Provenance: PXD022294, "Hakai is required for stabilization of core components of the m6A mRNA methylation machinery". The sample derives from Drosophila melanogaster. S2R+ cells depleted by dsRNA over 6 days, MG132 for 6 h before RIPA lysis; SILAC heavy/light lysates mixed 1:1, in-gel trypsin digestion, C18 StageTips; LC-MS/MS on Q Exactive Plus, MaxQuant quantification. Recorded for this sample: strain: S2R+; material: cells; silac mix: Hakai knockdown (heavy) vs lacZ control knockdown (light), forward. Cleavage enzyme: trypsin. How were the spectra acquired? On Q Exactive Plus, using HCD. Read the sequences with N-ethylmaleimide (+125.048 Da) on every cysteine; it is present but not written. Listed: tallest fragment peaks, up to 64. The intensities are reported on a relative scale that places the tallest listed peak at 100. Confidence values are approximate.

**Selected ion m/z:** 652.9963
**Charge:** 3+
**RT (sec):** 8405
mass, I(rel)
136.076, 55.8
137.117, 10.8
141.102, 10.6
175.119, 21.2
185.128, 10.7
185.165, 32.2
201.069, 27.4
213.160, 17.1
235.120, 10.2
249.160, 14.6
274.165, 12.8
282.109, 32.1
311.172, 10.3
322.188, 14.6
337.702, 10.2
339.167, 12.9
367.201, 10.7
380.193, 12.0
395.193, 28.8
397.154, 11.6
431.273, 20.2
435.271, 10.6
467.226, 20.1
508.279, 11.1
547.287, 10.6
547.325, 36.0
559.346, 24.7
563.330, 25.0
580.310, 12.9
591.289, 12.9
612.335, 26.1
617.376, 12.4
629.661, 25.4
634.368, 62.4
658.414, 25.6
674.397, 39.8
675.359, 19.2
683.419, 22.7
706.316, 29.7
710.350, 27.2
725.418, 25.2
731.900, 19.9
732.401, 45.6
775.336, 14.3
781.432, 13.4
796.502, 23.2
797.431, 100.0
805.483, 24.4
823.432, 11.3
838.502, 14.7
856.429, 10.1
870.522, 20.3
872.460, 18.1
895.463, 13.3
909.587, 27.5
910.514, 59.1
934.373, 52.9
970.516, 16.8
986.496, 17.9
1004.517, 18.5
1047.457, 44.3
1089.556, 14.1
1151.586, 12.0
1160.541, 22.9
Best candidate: HLEPNDCILYAQLFR
Chance of being right: 99%
Precursor mass error: +5.5 ppm
Intensity explained: 35%
Cleavages seen: 11 of 14
Protein match: THO complex subunit 5 (thoc5, Q9W1F4)
Location: 549-563
Stretches of unproven order: H1-E3, P4-N5
Peaks accounted for: 136.076 is imm Y, 175.119 is y1, 322.188 is y2, 380.193 is b3, 435.271 is y3, 563.330 is y4, 591.289 is b5, 634.368 is y5, 706.316 is b6, 797.431 is y6, 910.514 is y7, 934.373 is b7, 1047.457 is b8, 1160.541 is b9
Probable co-eluting peptide: VLPHLQDSGGFFVAVLEK, charge 3, m/z 652.69; its peaks: 213.160 is b2, 559.346 is y5, 658.414 is y6, 805.483 is y7, 1004.517 is b10, 1151.586 is b11